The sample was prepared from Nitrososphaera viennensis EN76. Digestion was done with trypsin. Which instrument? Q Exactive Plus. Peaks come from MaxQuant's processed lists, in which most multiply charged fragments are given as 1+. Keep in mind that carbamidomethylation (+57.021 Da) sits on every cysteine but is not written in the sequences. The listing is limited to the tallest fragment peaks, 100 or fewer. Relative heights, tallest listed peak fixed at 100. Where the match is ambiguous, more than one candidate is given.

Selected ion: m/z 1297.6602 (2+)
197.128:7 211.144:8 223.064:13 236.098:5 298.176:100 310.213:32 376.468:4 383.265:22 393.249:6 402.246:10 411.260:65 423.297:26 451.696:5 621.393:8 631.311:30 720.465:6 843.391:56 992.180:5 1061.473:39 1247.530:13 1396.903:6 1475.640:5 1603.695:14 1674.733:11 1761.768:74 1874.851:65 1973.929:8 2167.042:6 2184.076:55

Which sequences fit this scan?
TPVLPIVLSAENLADSMPDNDNIR
Match confidence: 0.99

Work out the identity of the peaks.
y3: 402.25
y5: 631.31
y7: 843.39
y9: 1061.47
y11: 1247.53
y14: 1603.70
y15: 1674.73
y16: 1761.77
y17: 1874.85
y18: 1973.93
y20: 2184.08
b3: 298.18
b4: 411.26
b6: 621.39
b7: 720.47
y20-NH3: 2167.04
b4-H2O: 393.25
a4: 383.27
internal PV: 197.13
internal LP: 211.14
internal PVL: 310.21
internal VLPI: 423.30

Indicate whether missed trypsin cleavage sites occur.
None.

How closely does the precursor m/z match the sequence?
Calculated m/z 1297.6602 implies an error of 0.0 ppm.

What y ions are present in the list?
y3, y5, y7, y9, y11, y14, y15, y16, y17, y18 and y20.

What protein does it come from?
histidine kinase (NVIE_001040, A0A060HFY7), residues 384 to 407.